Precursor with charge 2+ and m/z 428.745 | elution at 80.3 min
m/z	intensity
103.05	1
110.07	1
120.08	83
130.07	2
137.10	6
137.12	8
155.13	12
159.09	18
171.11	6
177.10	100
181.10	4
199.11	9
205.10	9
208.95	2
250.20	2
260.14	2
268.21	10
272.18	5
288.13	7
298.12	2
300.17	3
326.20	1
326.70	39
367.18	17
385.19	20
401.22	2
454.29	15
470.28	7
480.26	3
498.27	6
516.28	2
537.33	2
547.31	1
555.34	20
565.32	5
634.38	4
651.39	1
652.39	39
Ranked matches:
1) GFPTWLK(+8): 0.99
Mods: a heavy SILAC label on K7 | Chemical formula: C37[13C]6H61N7[15N]2O9 | Calculated monoisotopic mass: 855.4734 Da | Share of listed intensity explained: 89% | Cleavages seen: 5 of 6 | Source protein: Ezrin (EZR, P15311) | Residues: 54-60 | Species: Homo sapiens | Neutral mass: 855.475 Da | Stretches of unproven order: G1-F2
Peaks accounted for: 120.08 = imm F; 137.12 = y1-H2O; 155.13 = y1; 159.09 = imm W; 171.11 = int PT-CO; 177.10 = a2; 181.10 = int PT-H2O; 199.11 = int PT; 205.10 = b2; 250.20 = y2-H2O; 260.14 = int TW-CO; 268.21 = y2; 272.18 = int WL-CO; 288.13 = int TW; 300.17 = int WL; 326.70 = y5++; 385.19 = b4-H2O; 401.22 = int TWL; 454.29 = y3; 498.27 = int PTWL; 537.33 = y4-H2O; 555.34 = y4; 634.38 = y5-H2O; 652.39 = y5

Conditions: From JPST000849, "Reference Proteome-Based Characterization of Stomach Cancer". Source species: Homo sapiens. Recorded for this sample: strain: SNU-1; material: cells; health: stomach cancer; fraction: fraction 7. Proteins were digested with trypsin. Instrument and fragmentation method: Q Exactive, HCD.